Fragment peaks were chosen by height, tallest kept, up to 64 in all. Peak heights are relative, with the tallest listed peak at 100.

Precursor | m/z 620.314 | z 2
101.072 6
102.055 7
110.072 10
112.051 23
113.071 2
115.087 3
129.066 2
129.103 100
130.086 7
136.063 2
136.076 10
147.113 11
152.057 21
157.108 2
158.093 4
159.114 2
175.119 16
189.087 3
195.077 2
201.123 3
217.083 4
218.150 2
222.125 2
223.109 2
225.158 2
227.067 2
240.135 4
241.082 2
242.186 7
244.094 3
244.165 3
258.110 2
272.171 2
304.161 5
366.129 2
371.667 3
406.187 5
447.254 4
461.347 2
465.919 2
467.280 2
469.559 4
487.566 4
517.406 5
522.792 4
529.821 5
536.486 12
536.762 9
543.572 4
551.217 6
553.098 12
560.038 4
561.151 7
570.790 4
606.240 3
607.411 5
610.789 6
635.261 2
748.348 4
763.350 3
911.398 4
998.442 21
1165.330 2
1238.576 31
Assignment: LKSYGEDGTAAK
Confidence: very high
Also possible: none
Mods: none; Monoisotopic mass: 1238.6143 Da; Matched intensity: 39%; Bond coverage: 5 of 11; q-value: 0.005; Protein: Midasin (MDN1, Q9NU22); Position in protein: 4585-4596; Precursor neutral mass: 1238.613 Da; Order not fixed by the main ion series: L1-K2, S3-Y4, G5-D7, G8-A10
Fragment matches: y_1-H2O 129.103; y_10 998.442; y_1 147.113; imm. Y 136.076; imm. E 102.055; y_1-NH3 130.086; b_2 242.186; y_8 748.348; y_5 447.254; y_2-NH3 201.123; y_2 218.150; b_2-NH3 225.158

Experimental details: Sample origin: Homo sapiens. The sample: strain: HCT116 RAD21-mAID-mClover OsTIR1; material: chromatin-bound protein immunoprecipitate. Protease: trypsin. Mass spectrometer: Q Exactive. The software merged each recognised isotope cluster into one peak at charge 1.